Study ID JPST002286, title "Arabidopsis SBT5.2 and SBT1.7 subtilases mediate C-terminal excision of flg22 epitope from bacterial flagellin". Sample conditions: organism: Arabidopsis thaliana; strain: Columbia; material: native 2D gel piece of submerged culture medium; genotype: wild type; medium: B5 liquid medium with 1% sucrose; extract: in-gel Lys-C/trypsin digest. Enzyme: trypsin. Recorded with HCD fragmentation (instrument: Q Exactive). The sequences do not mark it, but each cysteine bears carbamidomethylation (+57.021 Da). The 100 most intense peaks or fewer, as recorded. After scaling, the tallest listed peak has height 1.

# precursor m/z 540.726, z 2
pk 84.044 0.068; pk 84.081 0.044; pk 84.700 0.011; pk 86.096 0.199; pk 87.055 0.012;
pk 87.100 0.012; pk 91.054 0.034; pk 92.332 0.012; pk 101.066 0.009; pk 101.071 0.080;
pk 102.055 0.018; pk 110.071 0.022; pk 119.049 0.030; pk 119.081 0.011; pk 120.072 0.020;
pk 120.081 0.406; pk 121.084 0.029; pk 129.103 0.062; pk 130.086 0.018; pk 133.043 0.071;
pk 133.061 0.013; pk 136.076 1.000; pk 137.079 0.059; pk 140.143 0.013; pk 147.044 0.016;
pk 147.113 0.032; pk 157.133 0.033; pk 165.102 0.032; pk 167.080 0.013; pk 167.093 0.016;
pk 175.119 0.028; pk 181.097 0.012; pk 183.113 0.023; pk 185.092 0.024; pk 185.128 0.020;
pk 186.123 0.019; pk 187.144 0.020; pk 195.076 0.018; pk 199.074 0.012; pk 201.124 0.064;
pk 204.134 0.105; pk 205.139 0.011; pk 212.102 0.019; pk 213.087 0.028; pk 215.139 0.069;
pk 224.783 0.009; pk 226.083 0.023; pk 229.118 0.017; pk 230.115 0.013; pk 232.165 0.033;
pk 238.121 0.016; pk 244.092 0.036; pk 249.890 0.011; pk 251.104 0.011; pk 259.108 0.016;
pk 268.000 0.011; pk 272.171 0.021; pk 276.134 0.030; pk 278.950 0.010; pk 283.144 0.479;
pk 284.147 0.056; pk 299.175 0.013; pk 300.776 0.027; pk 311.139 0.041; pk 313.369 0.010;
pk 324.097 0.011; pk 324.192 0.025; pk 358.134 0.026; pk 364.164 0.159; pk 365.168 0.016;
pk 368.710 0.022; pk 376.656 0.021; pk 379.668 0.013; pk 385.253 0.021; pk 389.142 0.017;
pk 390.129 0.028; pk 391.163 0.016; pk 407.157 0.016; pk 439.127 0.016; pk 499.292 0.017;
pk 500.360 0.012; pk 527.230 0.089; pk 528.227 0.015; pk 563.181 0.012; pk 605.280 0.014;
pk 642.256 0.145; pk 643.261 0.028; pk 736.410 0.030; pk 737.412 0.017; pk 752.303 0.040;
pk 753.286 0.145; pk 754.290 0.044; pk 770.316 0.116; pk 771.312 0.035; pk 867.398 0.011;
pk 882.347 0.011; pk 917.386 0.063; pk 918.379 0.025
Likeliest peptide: YFQDYCGK
Confidence in the match: 0.99
Competing matches: none close
Modified residues: only the fixed ones
Chemical formula: C49H65N11O15S
Matched intensity: 72%
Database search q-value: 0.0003
Neutral mass: 1079.437 Da
Order taken from the database: none
Assigned peaks:
- 147.113: y1
- 204.134: y2
- 364.164: y3
- 527.230: y4
- 642.256: y5
- 770.316: y6
- 917.386: y7
- 311.139: b2
- 129.103: y1-H2O
- 130.086: y1-NH3
- 186.123: y2-H2O
- 752.303: y6-H2O
- 753.286: y6-NH3
- 376.656: y6-H2O²⁺
- 283.144: a2
- 244.092: QD internal
- 276.134: FQ internal
- 391.163: FQD internal
- 407.157: QDY internal
- 439.127: DYC internal
- 84.044: Q-NH3 immonium
- 84.081: K-NH3 immonium
- 101.071: Q immonium
- 120.081: F immonium
- 133.043: C(cam) immonium
- 136.076: Y immonium
- 121.084: F immonium+i
- 137.079: Y immonium+i
- 205.139: y2+i
- 284.147: a2+i
- 365.168: y3+i
- 643.261: y5+i
- 754.290: y6-NH3+i
- 771.312: y6+i